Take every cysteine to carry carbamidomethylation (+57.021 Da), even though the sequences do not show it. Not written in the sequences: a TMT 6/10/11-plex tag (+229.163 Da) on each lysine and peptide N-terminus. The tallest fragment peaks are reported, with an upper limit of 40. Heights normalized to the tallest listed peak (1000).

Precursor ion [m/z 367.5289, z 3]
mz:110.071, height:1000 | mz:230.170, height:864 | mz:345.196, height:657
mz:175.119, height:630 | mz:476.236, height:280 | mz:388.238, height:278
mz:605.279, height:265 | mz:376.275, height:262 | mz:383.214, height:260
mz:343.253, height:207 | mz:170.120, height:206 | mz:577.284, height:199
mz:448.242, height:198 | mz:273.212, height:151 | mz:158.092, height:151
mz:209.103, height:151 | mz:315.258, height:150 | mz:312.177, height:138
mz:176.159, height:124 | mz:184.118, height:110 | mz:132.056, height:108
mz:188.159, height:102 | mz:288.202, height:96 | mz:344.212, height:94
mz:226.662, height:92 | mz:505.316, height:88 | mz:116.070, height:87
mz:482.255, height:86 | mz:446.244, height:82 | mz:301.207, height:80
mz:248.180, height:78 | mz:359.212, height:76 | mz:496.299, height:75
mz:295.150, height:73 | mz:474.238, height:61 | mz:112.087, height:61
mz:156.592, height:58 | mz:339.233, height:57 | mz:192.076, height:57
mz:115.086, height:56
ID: DMELAHR [99%]
Mods: only the fixed ones; Chemical formula: C43[13C]4H78N13[15N]O14S; Calculated monoisotopic mass: 1099.5647 Da; Error: +0.1 ppm; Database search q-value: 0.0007; From protein: Rho guanine nucleotide exchange factor 11 (ARHGEF11, O15085); Protein positions: 1441-1447; Organism: Homo sapiens
Fragment ions:
mz:110.071, height:1000, assignment:imm. H | mz:230.170, height:864, assignment:whole tag | mz:345.196, height:657, assignment:b1
mz:175.119, height:630, assignment:y1 | mz:476.236, height:280, assignment:b2 | mz:388.238, height:278, assignment:unknown
mz:605.279, height:265, assignment:b3 | mz:376.275, height:262, assignment:unknown | mz:383.214, height:260, assignment:y3
mz:343.253, height:207, assignment:unknown | mz:170.120, height:206, assignment:unknown | mz:577.284, height:199, assignment:a3
mz:448.242, height:198, assignment:a2 | mz:273.212, height:151, assignment:unknown | mz:158.092, height:151, assignment:y1-NH3
mz:209.103, height:151, assignment:int. AH | mz:315.258, height:150, assignment:unknown | mz:312.177, height:138, assignment:y2
mz:176.159, height:124, assignment:unknown | mz:184.118, height:110, assignment:unknown | mz:132.056, height:108, assignment:unknown
mz:188.159, height:102, assignment:unknown | mz:288.202, height:96, assignment:unknown | mz:344.212, height:94, assignment:unknown
mz:226.662, height:92, assignment:unknown | mz:505.316, height:88, assignment:unknown | mz:116.070, height:87, assignment:unknown
mz:482.255, height:86, assignment:unknown | mz:446.244, height:82, assignment:unknown | mz:301.207, height:80, assignment:unknown
mz:248.180, height:78, assignment:unknown | mz:359.212, height:76, assignment:unknown | mz:496.299, height:75, assignment:y4
mz:295.150, height:73, assignment:y2-NH3 | mz:474.238, height:61, assignment:unknown | mz:112.087, height:61, assignment:imm. R-NH3
mz:156.592, height:58, assignment:y2++ | mz:339.233, height:57, assignment:unknown | mz:192.076, height:57, assignment:unknown
mz:115.086, height:56, assignment:unknown

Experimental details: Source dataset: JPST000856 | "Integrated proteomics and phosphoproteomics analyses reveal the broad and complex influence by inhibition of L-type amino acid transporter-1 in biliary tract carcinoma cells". The origin of the sample is Homo sapiens. Sample conditions: strain: KKU-100; material: biliary tract cancer cells; extract: whole proteome. The sample was digested using trypsin. Spectra were acquired on Q Exactive.